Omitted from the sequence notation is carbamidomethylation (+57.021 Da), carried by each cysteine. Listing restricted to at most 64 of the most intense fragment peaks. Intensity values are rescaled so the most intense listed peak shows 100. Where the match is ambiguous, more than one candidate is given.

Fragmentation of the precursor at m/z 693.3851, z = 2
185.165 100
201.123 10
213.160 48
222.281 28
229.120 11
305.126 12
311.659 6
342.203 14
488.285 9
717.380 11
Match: IVEVEVTQLNNK, probability 90%
Modifications: none; Elemental formula: C60H104N16O21; Monoisotopic mass: 1384.7562 Da; Error: -0.4 ppm; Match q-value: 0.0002; From protein: Uncharacterized protein (SMACR_01282, A0A8S8ZXI4); Location: 566-577; Precursor neutral mass: 1384.756 Da; Order taken from the database: I1-V2, V4-V6, T7-Q8, L9-K12
Fragment assignments: y4 488.285; y6 717.380; b2 213.160; b3 342.203; a2 185.165; VT internal 201.123; VE internal 229.120

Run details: Organism(s): Sordaria macrospora. Sample details: material: mycelium, biotin affinity-enriched proteins; medium: Biomalt maize medium. Peptides were produced with trypsin as the protease. What were the spectra measured on? Q Exactive HF. Multiply charged fragments may be listed at their singly charged m/z, since the data were charge-deconvoluted.